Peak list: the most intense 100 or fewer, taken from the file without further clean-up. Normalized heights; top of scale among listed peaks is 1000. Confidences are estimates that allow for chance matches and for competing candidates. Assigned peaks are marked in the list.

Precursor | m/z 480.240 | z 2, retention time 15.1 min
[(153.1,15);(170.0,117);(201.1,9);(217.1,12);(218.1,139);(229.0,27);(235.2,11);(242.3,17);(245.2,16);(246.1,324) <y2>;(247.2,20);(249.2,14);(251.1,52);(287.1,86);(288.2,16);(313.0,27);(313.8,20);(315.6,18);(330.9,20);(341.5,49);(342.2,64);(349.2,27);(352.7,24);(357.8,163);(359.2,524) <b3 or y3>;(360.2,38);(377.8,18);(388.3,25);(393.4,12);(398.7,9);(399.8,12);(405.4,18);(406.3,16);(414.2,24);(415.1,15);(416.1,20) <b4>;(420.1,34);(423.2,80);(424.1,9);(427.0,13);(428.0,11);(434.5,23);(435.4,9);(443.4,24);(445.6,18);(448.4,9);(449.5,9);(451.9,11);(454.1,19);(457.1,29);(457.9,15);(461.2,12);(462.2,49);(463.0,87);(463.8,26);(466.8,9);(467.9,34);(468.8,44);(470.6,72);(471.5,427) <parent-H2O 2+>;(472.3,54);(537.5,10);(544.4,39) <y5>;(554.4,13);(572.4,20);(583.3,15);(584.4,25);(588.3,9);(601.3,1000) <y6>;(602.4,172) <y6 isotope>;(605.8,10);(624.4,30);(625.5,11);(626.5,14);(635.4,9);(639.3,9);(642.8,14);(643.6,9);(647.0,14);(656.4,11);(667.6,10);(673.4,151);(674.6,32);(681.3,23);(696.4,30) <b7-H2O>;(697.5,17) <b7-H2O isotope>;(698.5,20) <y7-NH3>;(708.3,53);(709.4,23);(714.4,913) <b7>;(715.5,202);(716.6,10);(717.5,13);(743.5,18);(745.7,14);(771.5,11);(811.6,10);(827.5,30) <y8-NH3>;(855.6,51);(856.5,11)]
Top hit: DENGNAIVK (confidence 0.70)

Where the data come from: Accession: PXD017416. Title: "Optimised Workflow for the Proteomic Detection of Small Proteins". Species of origin: Bacillus subtilis subsp. subtilis str. 168. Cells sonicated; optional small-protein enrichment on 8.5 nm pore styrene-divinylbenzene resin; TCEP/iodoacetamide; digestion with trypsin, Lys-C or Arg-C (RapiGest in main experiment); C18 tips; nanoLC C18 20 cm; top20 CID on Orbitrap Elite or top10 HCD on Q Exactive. Sample conditions: strain: 168 trp+; material: cells (intracellular proteins); extract: Lys-C digest; method: LTQ Orbitrap Elite, CID. Proteins were proteolysed with trypsin. Peptides were fragmented with CID. Fragment masses are of low resolution, good to about 0.5 m/z.